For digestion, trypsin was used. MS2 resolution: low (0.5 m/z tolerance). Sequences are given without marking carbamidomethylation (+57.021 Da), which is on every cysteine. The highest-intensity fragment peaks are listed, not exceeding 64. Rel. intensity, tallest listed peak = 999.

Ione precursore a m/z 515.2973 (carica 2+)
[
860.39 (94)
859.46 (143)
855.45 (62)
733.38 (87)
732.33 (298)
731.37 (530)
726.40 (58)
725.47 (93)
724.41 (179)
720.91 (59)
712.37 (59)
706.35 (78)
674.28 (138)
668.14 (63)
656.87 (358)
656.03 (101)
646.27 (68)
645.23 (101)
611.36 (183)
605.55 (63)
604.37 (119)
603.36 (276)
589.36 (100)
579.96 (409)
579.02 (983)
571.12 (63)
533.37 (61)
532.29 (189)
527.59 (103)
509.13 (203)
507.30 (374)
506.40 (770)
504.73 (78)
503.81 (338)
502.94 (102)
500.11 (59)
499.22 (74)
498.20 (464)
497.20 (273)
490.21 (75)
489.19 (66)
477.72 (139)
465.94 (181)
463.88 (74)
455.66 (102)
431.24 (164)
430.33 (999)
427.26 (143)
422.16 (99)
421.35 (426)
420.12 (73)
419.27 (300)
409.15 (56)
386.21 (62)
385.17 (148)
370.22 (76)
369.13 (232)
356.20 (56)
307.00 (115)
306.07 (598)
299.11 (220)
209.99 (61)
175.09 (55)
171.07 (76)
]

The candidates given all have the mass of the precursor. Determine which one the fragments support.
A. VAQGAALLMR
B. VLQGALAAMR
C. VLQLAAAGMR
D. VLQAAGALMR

Best fit: A

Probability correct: 0.99
Assignments: 171.07 [b2], 175.09 [y1], 299.11 [b3], 306.07 [y2], 356.20 [b4], 409.15 [b5-H2O], 419.27 [y3], 420.12 [y3 13C], 427.26 [b5], 430.33 [y8++], 465.94 [y9++], 498.20 [b6], 499.22 [b6 13C], 506.40 [prec-H2O++], 532.29 [y4], 533.37 [y4 13C], 603.36 [y5], 604.37 [y5 13C], 611.36 [b7], 674.28 [y6], 706.35 [b8-H2O], 724.41 [b8], 725.47 [b8 13C], 731.37 [y7], 732.33 [y7 13C], 855.45 [b9], 859.46 [y8], 860.39 [y8 13C]